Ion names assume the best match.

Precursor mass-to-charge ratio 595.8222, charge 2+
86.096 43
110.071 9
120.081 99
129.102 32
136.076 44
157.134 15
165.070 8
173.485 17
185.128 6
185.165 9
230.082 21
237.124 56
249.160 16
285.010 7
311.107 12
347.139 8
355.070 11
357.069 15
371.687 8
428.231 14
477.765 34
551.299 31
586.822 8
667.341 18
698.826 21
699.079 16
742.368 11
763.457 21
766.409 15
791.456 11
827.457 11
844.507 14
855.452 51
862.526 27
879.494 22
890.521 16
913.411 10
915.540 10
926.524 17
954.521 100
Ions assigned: 237.12: y2, 844.51: y8, 915.54: y9, 347.14: b3, 742.37: b7, 371.69: b7^2+, 855.45: b8, 428.23: b8^2+, 954.52: b9, 477.77: b9^2+, 551.30: b10^2+, 791.46: b8-CH4SO, 890.52: b9-CH4SO, 827.46: a8, 926.52: a9, 586.82: precursor-H2O^2+, 157.13: int AL-CO, 185.13: int AL, 86.10: immonium L/I, 120.08: immonium F
Match: M(ox)QAPRAALVFA [0.99]
Mods: oxidation on M1
Molecular formula: C53H87N15O14S
Mass error: +1.7 ppm
Share of listed intensity explained: 61%
Protein's organism: Homo sapiens

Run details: Source species: Homo sapiens. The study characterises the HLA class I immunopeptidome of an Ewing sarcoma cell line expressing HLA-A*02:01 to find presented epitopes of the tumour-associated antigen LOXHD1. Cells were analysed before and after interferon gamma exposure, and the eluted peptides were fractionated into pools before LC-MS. Peptides analyzed as is, no protease digest. Fragmentation: HCD; instrument: Orbitrap Fusion.